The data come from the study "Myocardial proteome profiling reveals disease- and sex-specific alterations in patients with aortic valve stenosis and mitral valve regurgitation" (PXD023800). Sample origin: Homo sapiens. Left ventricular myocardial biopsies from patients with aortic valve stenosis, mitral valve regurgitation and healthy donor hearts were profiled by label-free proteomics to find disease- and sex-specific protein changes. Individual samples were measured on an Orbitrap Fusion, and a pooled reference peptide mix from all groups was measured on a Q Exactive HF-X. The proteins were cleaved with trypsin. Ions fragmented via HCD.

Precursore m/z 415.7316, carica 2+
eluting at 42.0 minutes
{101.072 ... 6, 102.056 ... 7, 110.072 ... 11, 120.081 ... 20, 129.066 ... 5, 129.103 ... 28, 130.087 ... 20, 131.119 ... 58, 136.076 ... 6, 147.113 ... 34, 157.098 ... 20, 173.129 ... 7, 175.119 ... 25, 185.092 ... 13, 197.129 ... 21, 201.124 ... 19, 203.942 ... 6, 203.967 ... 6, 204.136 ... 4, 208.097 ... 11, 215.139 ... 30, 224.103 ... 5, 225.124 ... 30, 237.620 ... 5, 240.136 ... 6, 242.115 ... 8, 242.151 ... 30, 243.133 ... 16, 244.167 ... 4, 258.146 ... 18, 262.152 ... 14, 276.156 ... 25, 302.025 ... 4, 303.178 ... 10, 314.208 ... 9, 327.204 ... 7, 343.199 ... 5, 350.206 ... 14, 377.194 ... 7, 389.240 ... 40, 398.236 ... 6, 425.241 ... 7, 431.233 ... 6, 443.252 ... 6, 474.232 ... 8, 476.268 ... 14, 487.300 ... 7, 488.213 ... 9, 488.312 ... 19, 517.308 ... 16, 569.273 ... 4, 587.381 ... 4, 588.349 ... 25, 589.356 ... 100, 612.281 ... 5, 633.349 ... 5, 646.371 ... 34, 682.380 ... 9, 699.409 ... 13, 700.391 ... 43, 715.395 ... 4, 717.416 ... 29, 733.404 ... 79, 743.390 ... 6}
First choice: PSGLVMAR
Match confidence: 99%
Close rivals: none in contention
Modified residues: none
Elemental formula: C35H63N11O10S
Error: +0.8 ppm
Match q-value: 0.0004
Protein: Dual specificity mitogen-activated protein kinase kinase 1 (MAP2K1, Q02750)
Location: 89-96
Organism: Homo sapiens
Ion assignments:
157.098	a2
175.119	y1
185.092	b2
224.103	b3-H2O
240.136	int. SGL-H2O
242.115	b3
258.146	int. SGL
377.194	y3
476.268	y4
589.356	y5
646.371	y6
715.395	y7-H2O
733.404	y7